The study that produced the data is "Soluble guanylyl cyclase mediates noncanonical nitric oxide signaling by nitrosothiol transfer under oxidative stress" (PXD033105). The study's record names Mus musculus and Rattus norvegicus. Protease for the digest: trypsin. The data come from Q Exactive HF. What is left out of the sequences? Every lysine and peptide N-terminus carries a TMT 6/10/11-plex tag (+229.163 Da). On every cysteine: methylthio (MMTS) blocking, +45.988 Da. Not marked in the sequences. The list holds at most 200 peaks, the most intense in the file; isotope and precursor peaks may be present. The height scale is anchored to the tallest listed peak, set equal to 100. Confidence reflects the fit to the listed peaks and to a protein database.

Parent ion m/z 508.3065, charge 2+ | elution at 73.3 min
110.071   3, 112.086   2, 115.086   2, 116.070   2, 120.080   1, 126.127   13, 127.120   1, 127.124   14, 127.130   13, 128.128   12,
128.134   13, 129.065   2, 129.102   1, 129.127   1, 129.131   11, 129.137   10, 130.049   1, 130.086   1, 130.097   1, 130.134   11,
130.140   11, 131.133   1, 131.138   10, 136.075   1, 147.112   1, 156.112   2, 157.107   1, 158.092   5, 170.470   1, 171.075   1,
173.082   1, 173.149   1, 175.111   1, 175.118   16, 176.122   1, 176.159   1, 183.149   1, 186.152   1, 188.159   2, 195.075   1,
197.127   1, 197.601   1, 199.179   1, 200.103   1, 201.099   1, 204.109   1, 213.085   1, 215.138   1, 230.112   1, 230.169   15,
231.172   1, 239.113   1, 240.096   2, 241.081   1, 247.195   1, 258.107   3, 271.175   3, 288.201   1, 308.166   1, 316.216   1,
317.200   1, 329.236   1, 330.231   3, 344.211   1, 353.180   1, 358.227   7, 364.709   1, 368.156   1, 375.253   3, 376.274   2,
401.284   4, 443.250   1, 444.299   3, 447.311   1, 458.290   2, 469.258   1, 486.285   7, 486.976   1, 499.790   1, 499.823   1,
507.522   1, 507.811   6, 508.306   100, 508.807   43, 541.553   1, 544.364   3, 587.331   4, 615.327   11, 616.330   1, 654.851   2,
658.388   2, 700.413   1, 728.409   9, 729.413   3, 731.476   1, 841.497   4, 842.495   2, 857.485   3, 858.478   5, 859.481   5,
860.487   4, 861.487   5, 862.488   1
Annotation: 175.118 = y(1) +R, 288.201 = y(2) +I, 401.284 = y(3) +I, 658.388 = y(5) +QE, 358.227 = b(2) +GA, 486.285 = b(3) +Q, 615.327 = b(4) +E, 728.409 = b(5) +I, 841.497 = b(6) +I, 157.107 = y(1)-18, 158.092 = y(1)-17, 271.175 = y(2)-17, 469.258 = b(3)-17, 330.231 = a(2), 458.290 = a(3), 587.331 = a(4), 700.413 = a(5), 499.790 = precursor-17(2+), 508.306 = precursor(2+), 200.103 = int. AQ, 230.112 = int. QE-28, 240.096 = int. QE-18, 258.107 = int. QE, 112.086 = imm R-17, 230.169 = whole tag, 126.127 = reporter, 127.120 = reporter, 127.124 = reporter, 127.130 = reporter, 128.128 = reporter, 128.134 = reporter, 129.127 = reporter, 129.131 = reporter, 129.137 = reporter, 130.134 = reporter, 130.140 = reporter, 131.133 = reporter, 131.138 = reporter, 176.122 = y(1) isotope, 231.172 = whole tag isotope, 508.807 = precursor(2+) isotope, 616.330 = b(4) isotope, 729.413 = b(5) isotope, 842.495 = b(6) isotope
Possible sequences:
  GAQEIIR [0.90]
Share of listed intensity explained: 82%; Bond coverage: 5 of 6; Protein: Glia maturation factor beta (Gmfb, A0A8I5ZWW7); Precursor neutral mass: 1014.598 Da